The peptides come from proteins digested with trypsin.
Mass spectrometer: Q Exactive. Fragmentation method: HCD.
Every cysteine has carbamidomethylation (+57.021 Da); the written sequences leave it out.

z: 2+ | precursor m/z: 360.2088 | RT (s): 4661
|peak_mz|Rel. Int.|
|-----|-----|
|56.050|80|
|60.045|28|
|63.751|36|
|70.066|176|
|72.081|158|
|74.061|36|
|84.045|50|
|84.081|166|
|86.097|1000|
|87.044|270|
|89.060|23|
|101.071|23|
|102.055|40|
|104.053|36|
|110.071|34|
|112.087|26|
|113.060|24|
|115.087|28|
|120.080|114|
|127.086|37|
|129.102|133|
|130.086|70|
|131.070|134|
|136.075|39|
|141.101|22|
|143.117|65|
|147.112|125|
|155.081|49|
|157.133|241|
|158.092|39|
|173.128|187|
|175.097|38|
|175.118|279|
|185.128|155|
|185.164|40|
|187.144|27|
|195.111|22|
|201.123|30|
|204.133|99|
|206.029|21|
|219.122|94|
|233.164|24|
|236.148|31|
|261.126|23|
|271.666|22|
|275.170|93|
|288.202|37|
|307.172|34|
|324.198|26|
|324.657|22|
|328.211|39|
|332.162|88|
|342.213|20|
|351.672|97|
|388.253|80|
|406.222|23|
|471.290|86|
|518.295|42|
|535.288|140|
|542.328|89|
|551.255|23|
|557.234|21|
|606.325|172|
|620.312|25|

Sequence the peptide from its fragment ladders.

The precursor appears at m/z 360.2088 with charge 2+; its neutral mass is 718.403 Da.

y ladder, read from the C-terminal end, beginning with water plus a proton (19.018):
y1 147.112: +128.094 = K
y2 204.133: +57.021 = G
y3 275.170: +71.037 = A
y4 388.253: +113.083 = L/I
y5 535.288: +147.035 = M(+15.99)
y6 606.325: +71.037 = A
From the last y ion up to MH+: 113.09 = L/I

b ladder as read from the N-terminus, with a proton (1.007) as the base:
b2 185.128: +184.121 = possibly A + L/I
b3 332.162: +147.034 = M(+15.99)

This spectrum was matched to LAM(+15.99)IAGK, which has a computed mass of 718.405 Da. The ladders do not distinguish L from I.

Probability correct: 0.99
Assigned peaks: 147.11 = y1+; 204.13 = y2+; 275.17 = y3+; 388.25 = y4+; 535.29 = y5+; 606.33 = y6+; 185.13 = b2+; 332.16 = b3+; 129.10 = y1-H2O+; 130.09 = y1-NH3+; 471.29 = y5-CH4SO+; 542.33 = y6-CH4SO+; 157.13 = a2+; 328.21 = p-CH4SO++; 261.13 = internal M(+15.99)I; 84.08 = K-NH3 immonium; 86.10 = L/I immonium; 104.05 = M immonium